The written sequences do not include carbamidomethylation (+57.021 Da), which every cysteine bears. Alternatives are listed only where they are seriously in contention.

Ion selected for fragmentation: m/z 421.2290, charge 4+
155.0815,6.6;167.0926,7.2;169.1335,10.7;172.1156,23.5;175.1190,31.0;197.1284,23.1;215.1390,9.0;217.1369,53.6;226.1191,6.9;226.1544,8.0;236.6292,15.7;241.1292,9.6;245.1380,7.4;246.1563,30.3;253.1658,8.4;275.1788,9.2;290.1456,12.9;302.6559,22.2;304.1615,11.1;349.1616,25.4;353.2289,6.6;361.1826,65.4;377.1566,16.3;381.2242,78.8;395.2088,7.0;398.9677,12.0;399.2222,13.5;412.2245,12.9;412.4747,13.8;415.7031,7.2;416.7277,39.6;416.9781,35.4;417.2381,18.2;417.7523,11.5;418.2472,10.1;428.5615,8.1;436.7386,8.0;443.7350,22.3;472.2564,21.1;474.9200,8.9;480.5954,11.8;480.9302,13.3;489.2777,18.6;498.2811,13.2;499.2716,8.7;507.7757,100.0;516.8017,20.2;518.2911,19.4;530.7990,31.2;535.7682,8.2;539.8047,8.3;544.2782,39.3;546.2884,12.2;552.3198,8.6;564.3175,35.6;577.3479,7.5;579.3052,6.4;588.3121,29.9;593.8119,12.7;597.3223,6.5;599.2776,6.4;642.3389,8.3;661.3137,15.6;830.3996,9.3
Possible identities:
- ELRPVTRPEDKDRA (confident, 99%)
Modifications: none; Chemical formula: C70H120N24O24; Error: -2.3 ppm; Share of listed intensity explained: 52%; Bond coverage: 10 of 13; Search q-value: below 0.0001; Measured neutral mass: 1680.887 Da; Order not fixed by the main ion series: T6-R7, P8-E9, R13-A14
Annotated peaks:
155.0815,6.6 <unassigned>;167.0926,7.2 <unassigned>;169.1335,10.7 <internal PV-CO>;172.1156,23.5 <unassigned>;175.1190,31.0 <unassigned>;197.1284,23.1 <internal PV>;215.1390,9.0 <a2>;217.1369,53.6 <unassigned>;226.1191,6.9 <unassigned>;226.1544,8.0 <unassigned>;236.6292,15.7 <y4-NH3++>;241.1292,9.6 <unassigned>;245.1380,7.4 <unassigned>;246.1563,30.3 <y2>;253.1658,8.4 <unassigned>;275.1788,9.2 <unassigned>;290.1456,12.9 <unassigned>;302.6559,22.2 <y5++>;304.1615,11.1 <unassigned>;349.1616,25.4 <unassigned>;353.2289,6.6 <internal RPV>;361.1826,65.4 <y3>;377.1566,16.3 <unassigned>;381.2242,78.8 <b3-H2O>;395.2088,7.0 <unassigned>;398.9677,12.0 <unassigned>;399.2222,13.5 <unassigned>;412.2245,12.9 <unassigned>;412.4747,13.8 <unassigned>;415.7031,7.2 <y7++>;416.7277,39.6 <precursor-H2O++++>;416.9781,35.4 <precursor-H2O++++ M+1>;417.2381,18.2 <unassigned>;417.7523,11.5 <b7-H2O++>;418.2472,10.1 <b7-NH3++>;428.5615,8.1 <y11+++>;436.7386,8.0 <unassigned>;443.7350,22.3 <unassigned>;472.2564,21.1 <y4-NH3>;474.9200,8.9 <unassigned>;480.5954,11.8 <y12+++>;480.9302,13.3 <y12+++ M+1>;489.2777,18.6 <y4>;498.2811,13.2 <unassigned>;499.2716,8.7 <unassigned>;507.7757,100.0 <unassigned>;516.8017,20.2 <unassigned>;518.2911,19.4 <y13+++>;530.7990,31.2 <b9-H2O++>;535.7682,8.2 <y9-NH3++>;539.8047,8.3 <b9++>;544.2782,39.3 <y9++>;546.2884,12.2 <unassigned>;552.3198,8.6 <unassigned>;564.3175,35.6 <unassigned>;577.3479,7.5 <b5-H2O>;579.3052,6.4 <unassigned>;588.3121,29.9 <b10-H2O++>;593.8119,12.7 <y10++>;597.3223,6.5 <b10++>;599.2776,6.4 <unassigned>;642.3389,8.3 <y11++>;661.3137,15.6 <unassigned>;830.3996,9.3 <y7>

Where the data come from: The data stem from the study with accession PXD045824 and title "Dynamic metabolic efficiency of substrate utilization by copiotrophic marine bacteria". Species listed for the study: Alteromonas macleodii and Ruegeria pomeroyi DSS-3. Sample details: strain: DSS-3; material: cells; medium: glucose + acetate. The protein sample was treated with trypsin for digestion. Acquisition instrument: Orbitrap Fusion.